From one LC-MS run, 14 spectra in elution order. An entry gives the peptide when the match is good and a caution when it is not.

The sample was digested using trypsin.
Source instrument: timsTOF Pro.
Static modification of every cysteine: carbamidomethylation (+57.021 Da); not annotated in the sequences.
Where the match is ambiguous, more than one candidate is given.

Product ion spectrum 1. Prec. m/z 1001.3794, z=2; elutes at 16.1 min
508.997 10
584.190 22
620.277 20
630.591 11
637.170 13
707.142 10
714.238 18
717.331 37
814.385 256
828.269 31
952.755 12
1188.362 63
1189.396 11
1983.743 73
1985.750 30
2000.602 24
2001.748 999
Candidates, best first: {"DHSDEEDCAEPPPCSTR": 0.90}
Mods: only the fixed ones; Error: -1.7 ppm; Backbone bonds with an ion: 5 of 16
Assigned peaks: [(584.190, "b5"), (620.277, "y5"), (717.331, "y6"), (814.385, "y7"), (828.269, "b7"), (1188.362, "b10"), (2001.748, "precursor")]

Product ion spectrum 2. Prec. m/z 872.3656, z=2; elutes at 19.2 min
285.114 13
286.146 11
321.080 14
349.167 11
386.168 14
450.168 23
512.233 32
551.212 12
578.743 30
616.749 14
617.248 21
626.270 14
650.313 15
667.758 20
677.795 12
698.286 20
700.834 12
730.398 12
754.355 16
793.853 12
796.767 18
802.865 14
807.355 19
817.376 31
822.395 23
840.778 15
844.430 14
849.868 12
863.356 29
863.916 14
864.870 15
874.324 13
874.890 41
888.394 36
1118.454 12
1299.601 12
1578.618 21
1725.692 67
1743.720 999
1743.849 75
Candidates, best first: {"CCDAMQRPVNYSDK": 0.90}
Mods: only the fixed ones; Error: -0.5 ppm; Backbone bonds with an ion: 4 of 13
Assigned peaks: [(349.167, "y3"), (512.233, "y4"), (551.212, "b9-NH3++"), (616.749, "b10++"), (626.270, "y5"), (698.286, "b11++"), (822.395, "y7"), (863.356, "precursor-H2O++"), (1118.454, "b9"), (1743.720, "precursor")]

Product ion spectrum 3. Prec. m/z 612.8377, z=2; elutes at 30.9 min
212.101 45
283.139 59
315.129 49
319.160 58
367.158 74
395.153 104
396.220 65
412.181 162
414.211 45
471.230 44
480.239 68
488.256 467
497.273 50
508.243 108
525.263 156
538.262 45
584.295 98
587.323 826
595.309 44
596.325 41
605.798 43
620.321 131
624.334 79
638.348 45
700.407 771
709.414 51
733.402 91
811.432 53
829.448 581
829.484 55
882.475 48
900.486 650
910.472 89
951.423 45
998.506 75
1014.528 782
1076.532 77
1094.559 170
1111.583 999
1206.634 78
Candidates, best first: {"IPNAEIVGQQR": 0.99}
Mods: none; Error: -1.1 ppm; Backbone bonds with an ion: 7 of 10
Assigned peaks: [(212.101, "int(PN)"), (283.139, "int(PNA)"), (315.129, "int(NAE)"), (396.220, "b4"), (412.181, "int(PNAE)"), (414.211, "y3-NH3"), (471.230, "y4-NH3"), (488.256, "y4"), (497.273, "a5"), (508.243, "b5-NH3"), (525.263, "b5"), (587.323, "y5"), (624.334, "int(PNAEIV)"), (638.348, "b6"), (700.407, "y6"), (811.432, "y7-H2O"), (829.448, "y7"), (882.475, "y8-H2O"), (900.486, "y8"), (1014.528, "y9"), (1094.559, "y10-NH3"), (1111.583, "y10")]

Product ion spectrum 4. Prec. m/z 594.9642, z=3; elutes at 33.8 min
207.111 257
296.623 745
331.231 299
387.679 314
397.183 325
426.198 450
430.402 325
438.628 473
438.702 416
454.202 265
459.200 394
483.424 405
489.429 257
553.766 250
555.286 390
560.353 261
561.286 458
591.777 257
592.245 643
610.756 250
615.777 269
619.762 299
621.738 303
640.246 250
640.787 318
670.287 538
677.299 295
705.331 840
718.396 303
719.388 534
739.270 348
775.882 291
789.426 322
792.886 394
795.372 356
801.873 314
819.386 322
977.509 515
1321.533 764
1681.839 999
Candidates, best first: {"TPDNQHLSTACNIAIK": 0.90}
Mods: only the fixed ones; Error: -1.3 ppm; Backbone bonds with an ion: 7 of 15
Assigned peaks: [(331.231, "y3"), (438.702, "b8-NH3++"), (459.200, "int(ACNI)"), (592.245, "int(PDNQH)"), (670.287, "b12++"), (705.331, "int(PDNQHL)"), (718.396, "y6"), (789.426, "y7"), (792.886, "y14++"), (977.509, "y9"), (1321.533, "b12-H2O"), (1681.839, "y15")]

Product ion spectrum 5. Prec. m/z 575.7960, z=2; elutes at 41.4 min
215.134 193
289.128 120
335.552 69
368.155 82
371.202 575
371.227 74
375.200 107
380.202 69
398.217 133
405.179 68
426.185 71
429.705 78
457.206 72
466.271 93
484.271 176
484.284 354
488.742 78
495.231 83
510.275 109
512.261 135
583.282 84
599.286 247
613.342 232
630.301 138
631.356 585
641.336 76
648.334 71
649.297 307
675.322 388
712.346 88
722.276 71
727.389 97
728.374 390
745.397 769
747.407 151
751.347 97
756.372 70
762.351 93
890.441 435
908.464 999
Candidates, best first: {"ELYNFLHSK": 0.99}
Mods: none; Error: -3.8 ppm; Backbone bonds with an ion: 5 of 8
Assigned peaks: [(371.202, "y3"), (375.200, "int(NFL)"), (398.217, "int(FLH)"), (466.271, "y4-H2O"), (484.284, "y4"), (512.261, "int(NFLH)"), (613.342, "y5-H2O"), (631.356, "y5"), (649.297, "b5-H2O"), (727.389, "y6-H2O"), (728.374, "y6-NH3"), (745.397, "y6"), (890.441, "y7-H2O"), (908.464, "y7")]

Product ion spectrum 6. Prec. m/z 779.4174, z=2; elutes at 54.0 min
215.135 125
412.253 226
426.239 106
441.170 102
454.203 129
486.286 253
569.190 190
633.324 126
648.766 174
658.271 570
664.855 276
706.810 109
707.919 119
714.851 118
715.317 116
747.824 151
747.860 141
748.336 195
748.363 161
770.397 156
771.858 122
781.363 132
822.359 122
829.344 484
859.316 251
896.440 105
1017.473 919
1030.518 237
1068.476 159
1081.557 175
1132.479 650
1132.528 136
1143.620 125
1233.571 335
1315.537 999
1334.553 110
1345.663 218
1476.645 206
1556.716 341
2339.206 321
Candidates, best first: {"TLAELQNFQTPPAK": 0.90}
Mods: none; Error: +0.3 ppm; Backbone bonds with an ion: 5 of 13
Assigned peaks: [(215.135, "b2"), (412.253, "y4"), (770.397, "b7"), (1030.518, "y9"), (1143.620, "y10")]

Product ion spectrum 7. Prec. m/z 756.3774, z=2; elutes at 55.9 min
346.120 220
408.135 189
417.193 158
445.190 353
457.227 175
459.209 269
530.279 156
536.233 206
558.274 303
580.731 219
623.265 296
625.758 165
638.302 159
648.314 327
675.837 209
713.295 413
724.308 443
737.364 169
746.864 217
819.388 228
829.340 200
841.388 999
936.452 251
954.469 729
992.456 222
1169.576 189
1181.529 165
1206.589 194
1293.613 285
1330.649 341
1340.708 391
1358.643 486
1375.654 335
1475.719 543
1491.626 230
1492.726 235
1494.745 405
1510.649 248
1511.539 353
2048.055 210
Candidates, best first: {"LTEDVIKYEDSTV": 0.99}
Mods: none; Error: -0.0 ppm; Backbone bonds with an ion: 6 of 12
Assigned peaks: [(346.120, "int(TED)"), (408.135, "int(YED)"), (445.190, "int(TEDV)"), (457.227, "int(EDVI)"), (459.209, "b4"), (530.279, "a5"), (536.233, "int(KYED)"), (558.274, "b5"), (638.302, "b11-H2O++"), (713.295, "y6"), (841.388, "y7"), (936.452, "y8-H2O"), (954.469, "y8"), (1206.589, "b10"), (1293.613, "b11")]

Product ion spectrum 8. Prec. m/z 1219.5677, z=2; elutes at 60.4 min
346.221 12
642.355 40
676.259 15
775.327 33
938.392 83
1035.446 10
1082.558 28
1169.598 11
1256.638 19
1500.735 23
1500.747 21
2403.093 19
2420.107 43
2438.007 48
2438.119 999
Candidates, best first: {"GVVTEECYPFSSPQQSPAEVAR": 0.90}
Mods: only the fixed ones; Error: -0.5 ppm; Backbone bonds with an ion: 7 of 21
Assigned peaks: [(642.355, "y6"), (775.327, "b7"), (938.392, "b8"), (1035.446, "b9"), (1082.558, "y10"), (1169.598, "y11"), (1256.638, "y12"), (1500.747, "y14"), (2438.119, "precursor")]

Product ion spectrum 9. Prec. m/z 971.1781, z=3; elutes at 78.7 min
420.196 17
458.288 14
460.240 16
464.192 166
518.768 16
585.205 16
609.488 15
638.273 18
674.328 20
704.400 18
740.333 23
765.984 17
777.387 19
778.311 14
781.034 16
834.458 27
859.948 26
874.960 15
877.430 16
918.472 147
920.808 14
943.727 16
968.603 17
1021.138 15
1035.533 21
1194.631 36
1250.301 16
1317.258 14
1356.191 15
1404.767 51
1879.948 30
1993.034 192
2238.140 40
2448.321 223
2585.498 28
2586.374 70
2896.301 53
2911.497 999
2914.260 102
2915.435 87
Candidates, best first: {"YYHPLTFIQTDKPIYIPGQTVNFR": 0.90}
Mods: none; Error: +1.9 ppm; Backbone bonds with an ion: 7 of 23
Assigned peaks: [(464.192, "b3"), (674.328, "b5"), (874.960, "y15++"), (918.472, "y8"), (1035.533, "b8"), (1194.631, "y10"), (1404.767, "y12"), (2448.321, "y21"), (2911.497, "precursor")]

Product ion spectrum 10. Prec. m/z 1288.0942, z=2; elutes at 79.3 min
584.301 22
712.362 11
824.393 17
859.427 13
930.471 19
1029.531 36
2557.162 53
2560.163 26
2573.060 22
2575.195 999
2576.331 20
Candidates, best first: {"GVQDALQFAVTQYNSESNDAYVR": 0.90}
Mods: none; Error: -9.6 ppm; Backbone bonds with an ion: 6 of 22
Assigned peaks: [(584.301, "b6"), (712.362, "b7"), (824.393, "y7"), (859.427, "b8"), (930.471, "b9"), (1029.531, "b10"), (2575.195, "precursor")]

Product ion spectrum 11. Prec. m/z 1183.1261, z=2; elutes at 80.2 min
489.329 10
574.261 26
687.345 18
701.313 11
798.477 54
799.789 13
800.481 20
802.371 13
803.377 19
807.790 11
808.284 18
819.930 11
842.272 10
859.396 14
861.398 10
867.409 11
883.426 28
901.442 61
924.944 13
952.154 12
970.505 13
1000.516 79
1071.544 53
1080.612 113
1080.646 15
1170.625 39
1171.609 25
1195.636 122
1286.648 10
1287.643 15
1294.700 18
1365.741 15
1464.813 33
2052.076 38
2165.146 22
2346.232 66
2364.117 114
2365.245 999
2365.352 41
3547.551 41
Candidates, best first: {"EALLGGCTVVAVDPNAPNVLVTR": 0.90}
Mods: only the fixed ones; Error: -4.0 ppm; Backbone bonds with an ion: 9 of 22
Assigned peaks: [(798.477, "y7"), (802.371, "b8"), (883.426, "b9-H2O"), (901.442, "b9"), (1000.516, "b10"), (1071.544, "b11"), (1080.612, "y10"), (1170.625, "b12"), (1195.636, "y11"), (1294.700, "y12"), (1365.741, "y13"), (1464.813, "y14"), (2052.076, "y20"), (2165.146, "y21"), (2365.245, "precursor")]

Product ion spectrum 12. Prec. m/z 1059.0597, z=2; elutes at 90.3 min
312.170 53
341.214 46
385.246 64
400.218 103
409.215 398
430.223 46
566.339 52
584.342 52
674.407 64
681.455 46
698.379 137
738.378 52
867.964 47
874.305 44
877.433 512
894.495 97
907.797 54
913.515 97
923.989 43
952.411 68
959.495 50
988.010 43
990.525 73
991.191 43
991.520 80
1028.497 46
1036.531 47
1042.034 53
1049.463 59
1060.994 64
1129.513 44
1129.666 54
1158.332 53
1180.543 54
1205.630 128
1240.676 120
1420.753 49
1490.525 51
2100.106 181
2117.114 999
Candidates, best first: {"ALSLQANTISQLPEEIFSR": 0.90}
Mods: none; Error: -5.5 ppm; Backbone bonds with an ion: 7 of 18
Assigned peaks: [(385.246, "b4"), (400.218, "int(SLQA)"), (409.215, "y3"), (566.339, "b6-H2O"), (584.342, "b6"), (698.379, "b7"), (877.433, "y7"), (894.495, "b9-H2O"), (990.525, "y8"), (991.520, "y8 isotope"), (1205.630, "y10"), (1240.676, "b12"), (2117.114, "precursor")]

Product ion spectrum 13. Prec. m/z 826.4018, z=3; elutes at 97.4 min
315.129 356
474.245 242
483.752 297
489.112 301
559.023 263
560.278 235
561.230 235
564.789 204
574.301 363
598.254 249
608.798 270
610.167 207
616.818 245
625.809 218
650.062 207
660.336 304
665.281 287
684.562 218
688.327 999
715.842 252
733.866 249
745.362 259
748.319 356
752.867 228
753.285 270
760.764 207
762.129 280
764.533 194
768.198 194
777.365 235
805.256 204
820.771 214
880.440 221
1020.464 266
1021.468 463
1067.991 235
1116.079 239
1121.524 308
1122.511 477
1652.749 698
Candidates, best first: {"LDPYAQDLQAQLTSLYESFM[Oxidation]K": 0.60, "none of these": 0.40}
Assigned peaks: [(560.278, "b5"), (608.798, "y10-H2O++"), (660.336, "a6"), (688.327, "b6"), (1020.464, "y8"), (1067.991, "y18-NH3++"), (1121.524, "y9")]

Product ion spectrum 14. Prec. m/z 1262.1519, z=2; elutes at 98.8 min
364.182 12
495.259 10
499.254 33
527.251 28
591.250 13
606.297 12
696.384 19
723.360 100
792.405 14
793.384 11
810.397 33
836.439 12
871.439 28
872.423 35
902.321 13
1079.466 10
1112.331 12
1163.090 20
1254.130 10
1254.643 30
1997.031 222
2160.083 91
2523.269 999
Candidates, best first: {"ISYYPVSPNYEILIFATEFTR": 0.90}
Mods: none; Error: +6.3 ppm; Backbone bonds with an ion: 5 of 20
Assigned peaks: [(364.182, "b3"), (499.254, "a4"), (527.251, "b4"), (606.297, "b5-H2O"), (723.360, "b6"), (792.405, "b7-H2O"), (810.397, "b7"), (871.439, "y7"), (1997.031, "y17"), (2160.083, "y18"), (2523.269, "precursor")]